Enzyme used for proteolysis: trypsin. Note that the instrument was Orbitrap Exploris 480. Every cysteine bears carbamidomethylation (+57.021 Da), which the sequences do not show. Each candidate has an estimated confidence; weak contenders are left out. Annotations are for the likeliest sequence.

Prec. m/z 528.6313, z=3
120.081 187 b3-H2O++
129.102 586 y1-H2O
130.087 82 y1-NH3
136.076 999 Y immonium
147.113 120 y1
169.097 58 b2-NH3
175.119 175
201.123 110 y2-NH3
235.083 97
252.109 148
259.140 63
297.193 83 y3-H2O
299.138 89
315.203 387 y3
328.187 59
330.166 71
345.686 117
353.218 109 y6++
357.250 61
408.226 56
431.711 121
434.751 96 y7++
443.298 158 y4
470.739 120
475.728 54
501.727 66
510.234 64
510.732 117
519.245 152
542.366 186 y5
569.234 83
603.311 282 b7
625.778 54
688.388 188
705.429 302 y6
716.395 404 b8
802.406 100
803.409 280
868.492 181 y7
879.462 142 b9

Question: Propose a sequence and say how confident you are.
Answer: KGATTSGLYYVKPAK (confidence 0.99)

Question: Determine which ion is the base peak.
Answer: That's Y immonium at m/z 136.076, in other words the immonium ion of tyrosine.

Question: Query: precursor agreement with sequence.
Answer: theoretical_mz=528.6312; error=+0.1 ppm.